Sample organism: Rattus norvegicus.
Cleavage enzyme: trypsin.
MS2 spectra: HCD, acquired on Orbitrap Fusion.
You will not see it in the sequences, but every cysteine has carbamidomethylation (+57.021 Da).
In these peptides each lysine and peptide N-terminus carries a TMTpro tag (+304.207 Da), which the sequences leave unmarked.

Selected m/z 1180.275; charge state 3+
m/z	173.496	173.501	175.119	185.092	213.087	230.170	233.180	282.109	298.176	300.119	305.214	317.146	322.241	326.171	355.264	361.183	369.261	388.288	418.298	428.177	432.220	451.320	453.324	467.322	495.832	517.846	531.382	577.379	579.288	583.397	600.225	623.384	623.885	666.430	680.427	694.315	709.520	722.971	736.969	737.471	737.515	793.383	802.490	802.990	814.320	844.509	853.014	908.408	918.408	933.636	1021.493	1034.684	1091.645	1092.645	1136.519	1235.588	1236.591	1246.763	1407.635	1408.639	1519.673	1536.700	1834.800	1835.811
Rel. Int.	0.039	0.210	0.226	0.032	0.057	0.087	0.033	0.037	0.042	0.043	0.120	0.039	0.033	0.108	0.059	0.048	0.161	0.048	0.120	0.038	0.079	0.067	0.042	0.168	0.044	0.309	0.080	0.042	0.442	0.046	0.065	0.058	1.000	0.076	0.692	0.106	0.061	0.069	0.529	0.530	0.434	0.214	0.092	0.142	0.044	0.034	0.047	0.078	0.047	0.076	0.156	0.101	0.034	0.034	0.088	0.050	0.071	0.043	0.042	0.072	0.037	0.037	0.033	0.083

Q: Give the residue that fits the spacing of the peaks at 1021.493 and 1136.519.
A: The interval measures 115.026 and matches aspartate (D), residue mass 115.027.

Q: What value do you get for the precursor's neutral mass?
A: 3537.803 Da, obtained as 3 × (m/z − 1.00728).

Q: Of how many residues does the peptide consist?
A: Residues: 27.

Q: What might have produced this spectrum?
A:
1. KPVTPDLLMTPSDQGDVDLDVDFAADR: very strong

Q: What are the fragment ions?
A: 623.885 is b6++; 680.427 is b7++; 737.471 is b8++ 13C; 736.969 is b8++; 579.288 is y5+; 737.515 is b1+; 517.846 is b4++; 175.119 is y1+; 793.383 is y7+; 467.322 is b3++; 369.261 is b1++; 1021.493 is y9+; 802.990 is b9++ 13C; 305.214 is tag ion; 326.171 is PDL internal; 694.315 is y6+; 1034.684 is b4+; 802.490 is b9++; 1136.519 is y10+; 432.220 is y4+; 908.408 is y8+; 933.636 is b3+; 1408.639 is y13+ 13C; 1236.591 is y11+ 13C; 600.225 is PSDQGD internal; 709.520 is a1+; 213.087 is PD internal; 1235.588 is y11+; 361.183 is y3+; 853.014 is b10++; 1246.763 is b6+; 300.119 is PSD internal; 1407.635 is y13+; 298.176 is PVT internal; 428.177 is PSDQ internal; 282.109 is PSD-H2O internal; 1834.800 is y17+; 185.092 is PS internal

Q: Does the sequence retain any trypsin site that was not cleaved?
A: Zero.

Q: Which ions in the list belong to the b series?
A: b1, b3, b4, b6, b7, b8, b9 and b10.